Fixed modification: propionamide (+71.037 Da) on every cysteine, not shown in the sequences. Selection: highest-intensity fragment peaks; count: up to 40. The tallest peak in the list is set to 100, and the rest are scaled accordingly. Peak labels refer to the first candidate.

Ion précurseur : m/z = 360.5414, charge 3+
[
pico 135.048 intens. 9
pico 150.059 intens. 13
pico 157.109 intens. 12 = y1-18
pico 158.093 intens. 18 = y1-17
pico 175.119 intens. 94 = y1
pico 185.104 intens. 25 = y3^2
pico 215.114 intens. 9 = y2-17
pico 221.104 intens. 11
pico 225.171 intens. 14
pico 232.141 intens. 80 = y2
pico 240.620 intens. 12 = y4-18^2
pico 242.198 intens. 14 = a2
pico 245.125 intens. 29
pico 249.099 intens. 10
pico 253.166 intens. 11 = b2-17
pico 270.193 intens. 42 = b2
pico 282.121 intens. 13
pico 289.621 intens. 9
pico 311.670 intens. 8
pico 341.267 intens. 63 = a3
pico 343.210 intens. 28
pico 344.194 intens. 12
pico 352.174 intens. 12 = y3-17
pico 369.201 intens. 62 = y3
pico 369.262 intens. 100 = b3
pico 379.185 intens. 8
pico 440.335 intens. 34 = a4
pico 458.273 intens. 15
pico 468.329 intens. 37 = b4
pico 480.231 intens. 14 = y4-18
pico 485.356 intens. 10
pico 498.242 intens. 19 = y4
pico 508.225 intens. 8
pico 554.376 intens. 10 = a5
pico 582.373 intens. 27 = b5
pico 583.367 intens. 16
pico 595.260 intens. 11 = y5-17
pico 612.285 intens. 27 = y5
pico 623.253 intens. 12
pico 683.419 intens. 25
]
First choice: RLVVNEHGR (prob. 0.99)
Molecular formula: C45H78N18O13
Calculated mass: 1078.5996 Da
Precursor error: +2.6 ppm
Bond coverage: 7 of 8
Neutral mass: 1078.602 Da

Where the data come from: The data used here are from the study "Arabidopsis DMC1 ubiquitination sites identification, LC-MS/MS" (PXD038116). The study asks how the meiotic recombinase DMC1 of Arabidopsis is ubiquitinated and degraded. Recombinant DMC1 expressed in and purified from E. coli was ubiquitinated in vitro and analysed by LC-MS/MS to map ubiquitinated lysines. Conditions of this sample: organism: Arabidopsis thaliana; material: recombinant DMC1 protein purified from Escherichia coli; treatment: in vitro ubiquitination assay. The peptides result from digestion with trypsin. Instrument = Orbitrap Fusion Lumos.